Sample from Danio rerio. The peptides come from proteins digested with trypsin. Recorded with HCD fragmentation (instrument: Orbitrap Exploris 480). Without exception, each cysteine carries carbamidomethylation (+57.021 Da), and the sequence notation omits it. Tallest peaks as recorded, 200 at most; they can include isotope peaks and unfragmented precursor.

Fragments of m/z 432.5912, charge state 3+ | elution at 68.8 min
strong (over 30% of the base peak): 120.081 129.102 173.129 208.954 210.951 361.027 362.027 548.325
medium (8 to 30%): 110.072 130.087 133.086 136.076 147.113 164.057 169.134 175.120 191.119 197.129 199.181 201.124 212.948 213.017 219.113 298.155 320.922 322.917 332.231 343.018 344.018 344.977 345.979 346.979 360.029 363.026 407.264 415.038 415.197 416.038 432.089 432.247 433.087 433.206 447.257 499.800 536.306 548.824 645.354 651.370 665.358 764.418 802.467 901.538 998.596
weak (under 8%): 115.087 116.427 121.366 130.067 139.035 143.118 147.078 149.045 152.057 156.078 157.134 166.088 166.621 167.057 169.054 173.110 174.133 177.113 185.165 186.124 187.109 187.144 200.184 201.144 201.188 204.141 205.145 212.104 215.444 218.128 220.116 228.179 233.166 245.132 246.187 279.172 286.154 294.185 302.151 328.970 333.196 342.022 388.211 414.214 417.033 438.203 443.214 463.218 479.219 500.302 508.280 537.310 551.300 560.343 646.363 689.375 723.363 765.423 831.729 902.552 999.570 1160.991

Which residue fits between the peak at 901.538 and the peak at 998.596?
Peak-to-peak difference 97.058; matches proline (P), residue mass 97.053.

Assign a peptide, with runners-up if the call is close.
SLPPVLELDGKK (prob. 99%)

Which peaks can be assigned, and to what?
129.102 (y1-H2O), 130.087 (y1-NH3), 147.113 (y1), 166.621 (y3++), 173.129 (a2), 174.133 (a2 isotope), 201.124 (b2), 294.185 (internal PPV), 332.231 (y3), 407.264 (internal LPPV), 447.257 (y4), 499.800 (y9++), 500.302 (y9++ isotope), 536.306 (internal PPVLE), 537.310 (internal PPVLE isotope), 548.325 (y10++), 548.824 (y10++ isotope), 560.343 (y5), 689.375 (y6), 802.467 (y7), 901.538 (y8), 998.596 (y9)